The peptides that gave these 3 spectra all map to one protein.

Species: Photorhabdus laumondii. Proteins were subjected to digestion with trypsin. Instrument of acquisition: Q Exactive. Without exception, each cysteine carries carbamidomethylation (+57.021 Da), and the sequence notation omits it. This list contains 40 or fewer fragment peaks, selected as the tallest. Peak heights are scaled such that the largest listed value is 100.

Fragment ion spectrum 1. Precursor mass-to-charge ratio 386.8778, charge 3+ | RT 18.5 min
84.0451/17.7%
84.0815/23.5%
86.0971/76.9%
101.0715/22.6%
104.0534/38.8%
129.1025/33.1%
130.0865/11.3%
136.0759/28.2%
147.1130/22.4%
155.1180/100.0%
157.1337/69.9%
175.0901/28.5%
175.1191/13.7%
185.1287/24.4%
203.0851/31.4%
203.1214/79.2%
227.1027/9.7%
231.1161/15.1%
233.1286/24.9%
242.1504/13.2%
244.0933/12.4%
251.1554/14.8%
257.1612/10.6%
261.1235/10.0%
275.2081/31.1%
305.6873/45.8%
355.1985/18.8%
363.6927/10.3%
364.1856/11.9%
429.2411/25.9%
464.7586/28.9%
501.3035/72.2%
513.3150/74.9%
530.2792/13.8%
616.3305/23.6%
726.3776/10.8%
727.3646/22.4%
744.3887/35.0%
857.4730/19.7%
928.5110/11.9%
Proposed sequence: VMALQDPEKK
How sure: 0.99
Marked peaks: 147.1130 y1, 275.2081 y2, 501.3035 y4, 251.1554 y4²⁺, 616.3305 y5, 744.3887 y6, 857.4730 y7, 429.2411 y7²⁺, 928.5110 y8, 464.7586 y8²⁺, 530.2792 y9²⁺, 231.1161 b2, 129.1025 y1-H2O, 130.0865 y1-NH3, 242.1504 y4-H2O²⁺, 726.3776 y6-H2O, 727.3646 y6-NH3, 363.6927 y6-H2O²⁺, 364.1856 y6-NH3²⁺, 203.1214 a2, 157.1337 int(AL-CO), 175.0901 int(MA-CO), 185.1287 int(AL), 203.0851 int(MA), 227.1027 int(PE), 244.0933 int(QD), 355.1985 int(PEK), 84.0451 imm(E-H2O), 84.0815 imm(K-NH3), 86.0971 imm(L/I), 101.0715 imm(Q), 104.0534 imm(M)

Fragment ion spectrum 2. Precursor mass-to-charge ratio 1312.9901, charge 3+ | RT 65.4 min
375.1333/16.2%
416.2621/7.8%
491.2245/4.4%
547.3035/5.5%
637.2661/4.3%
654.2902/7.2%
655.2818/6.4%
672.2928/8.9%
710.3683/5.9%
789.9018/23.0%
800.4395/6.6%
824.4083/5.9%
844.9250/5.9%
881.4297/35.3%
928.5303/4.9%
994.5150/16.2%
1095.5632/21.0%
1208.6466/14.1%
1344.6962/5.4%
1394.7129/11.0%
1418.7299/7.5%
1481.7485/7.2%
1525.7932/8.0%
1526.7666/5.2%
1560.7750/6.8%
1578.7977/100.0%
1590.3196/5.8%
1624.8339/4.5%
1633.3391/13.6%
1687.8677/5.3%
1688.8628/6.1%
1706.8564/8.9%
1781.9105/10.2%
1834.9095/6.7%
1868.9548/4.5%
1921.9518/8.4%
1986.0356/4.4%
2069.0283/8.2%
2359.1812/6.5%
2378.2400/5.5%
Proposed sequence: MNEPTVSETLNSQKPIVFSGAQPSGELTIGNYMGALR
How sure: 0.99
Marked peaks: 416.2621 y4, 547.3035 y5, 710.3683 y6, 824.4083 y7, 881.4297 y8, 994.5150 y9, 1095.5632 y10, 1208.6466 y11, 1394.7129 y13, 1481.7485 y14, 1578.7977 y15, 789.9018 y15²⁺, 1706.8564 y16, 1834.9095 y18, 1921.9518 y19, 2069.0283 y20, 2378.2400 y23, 1633.3391 y31²⁺, 1781.9105 y34²⁺, 375.1333 b3, 1868.9548 b17, 2359.1812 b22, 1560.7750 y15-H2O, 1688.8628 y16-H2O, 844.9250 y16-H2O²⁺, 1624.8339 y31-NH3²⁺, 654.2902 b6-H2O, 655.2818 b6-NH3

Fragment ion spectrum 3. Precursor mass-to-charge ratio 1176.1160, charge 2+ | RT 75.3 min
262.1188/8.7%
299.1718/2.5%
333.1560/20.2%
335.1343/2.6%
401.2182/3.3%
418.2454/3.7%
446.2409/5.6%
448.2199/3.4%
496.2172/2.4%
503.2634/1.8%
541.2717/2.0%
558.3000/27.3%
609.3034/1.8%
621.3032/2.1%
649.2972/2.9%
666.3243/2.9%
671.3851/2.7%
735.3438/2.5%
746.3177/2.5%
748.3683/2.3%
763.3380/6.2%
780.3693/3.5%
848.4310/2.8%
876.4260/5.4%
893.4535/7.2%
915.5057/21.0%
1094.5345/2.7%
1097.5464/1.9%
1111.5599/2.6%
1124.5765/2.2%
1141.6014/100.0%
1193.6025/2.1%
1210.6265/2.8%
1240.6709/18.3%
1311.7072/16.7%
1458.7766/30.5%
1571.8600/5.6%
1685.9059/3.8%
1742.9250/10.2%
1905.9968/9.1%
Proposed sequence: FNAIYGNIFAVPEPFIPTGGAR
How sure: 0.99
Marked peaks: 558.3000 y6, 671.3851 y7, 915.5057 y9, 1141.6014 y11, 1240.6709 y12, 1311.7072 y13, 1458.7766 y14, 1571.8600 y15, 1685.9059 y16, 1742.9250 y17, 1905.9968 y18, 262.1188 b2, 333.1560 b3, 446.2409 b4, 609.3034 b5, 666.3243 b6, 780.3693 b7, 893.4535 b8, 1111.5599 b10, 1210.6265 b11, 541.2717 y6-NH3, 1124.5765 y11-NH3, 649.2972 b6-NH3, 763.3380 b7-NH3, 876.4260 b8-NH3, 1094.5345 b10-NH3, 1193.6025 b11-NH3, 418.2454 a4, 299.1718 int(NAI), 335.1343 int(YGN), 448.2199 int(IYGN)

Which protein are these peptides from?
Tryptophan--tRNA ligase (trpS, Q7NA61).

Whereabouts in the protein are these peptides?
MNEPTVSETLNSQKPIVFSGAQPSGELTIGNYMGALR (1-37), FNAIYGNIFAVPEPFIPTGGAR (175-196), VMALQDPEKK (197-206).

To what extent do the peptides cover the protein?
Coverage: 69 of 345 residues, 20%.